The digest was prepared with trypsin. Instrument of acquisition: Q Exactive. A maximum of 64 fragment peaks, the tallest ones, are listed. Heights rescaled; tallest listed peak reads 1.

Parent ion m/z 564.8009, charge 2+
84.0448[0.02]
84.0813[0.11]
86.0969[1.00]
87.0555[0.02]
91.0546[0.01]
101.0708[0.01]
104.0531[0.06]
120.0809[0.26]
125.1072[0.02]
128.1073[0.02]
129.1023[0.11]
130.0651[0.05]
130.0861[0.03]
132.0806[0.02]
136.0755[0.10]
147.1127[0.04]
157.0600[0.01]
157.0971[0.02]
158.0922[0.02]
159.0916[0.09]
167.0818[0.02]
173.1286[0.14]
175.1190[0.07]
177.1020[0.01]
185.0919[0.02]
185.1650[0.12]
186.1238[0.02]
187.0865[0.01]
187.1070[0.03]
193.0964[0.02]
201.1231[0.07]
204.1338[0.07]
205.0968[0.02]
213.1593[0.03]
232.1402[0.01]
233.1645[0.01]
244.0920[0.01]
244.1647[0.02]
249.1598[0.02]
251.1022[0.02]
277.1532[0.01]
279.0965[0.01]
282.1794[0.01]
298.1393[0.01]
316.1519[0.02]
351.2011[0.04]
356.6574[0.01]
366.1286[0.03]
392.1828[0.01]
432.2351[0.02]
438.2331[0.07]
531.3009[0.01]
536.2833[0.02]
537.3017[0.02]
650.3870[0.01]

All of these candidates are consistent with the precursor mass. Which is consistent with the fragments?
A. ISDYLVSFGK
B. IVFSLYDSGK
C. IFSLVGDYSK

The answer is A. Matched b and y ion counts: 8 for A, 3 for B and 1 for C.

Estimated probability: 0.99
Identified fragments: 147.1127 -> y1 +K, 204.1338 -> y2 +G, 351.2011 -> y3 +F, 438.2331 -> y4 +S, 537.3017 -> y5 +V, 650.3870 -> y6 +L, 201.1231 -> b2 +IS, 316.1519 -> b3 +D, 129.1023 -> y1-H2O, 130.0861 -> y1-NH3, 186.1238 -> y2-H2O, 187.1070 -> y2-NH3, 298.1393 -> b3-H2O, 173.1286 -> a2, 177.1020 -> int(FG-CO), 185.1650 -> int(LV-CO), 205.0968 -> int(FG), 213.1593 -> int(LV), 249.1598 -> int(YL-CO), 251.1022 -> int(DY-CO), 277.1532 -> int(YL), 279.0965 -> int(DY), 366.1286 -> int(SDY), 392.1828 -> int(DYL), 84.0813 -> immonium K-NH3, 86.0969 -> immonium L/I, 120.0809 -> immonium F, 136.0755 -> immonium Y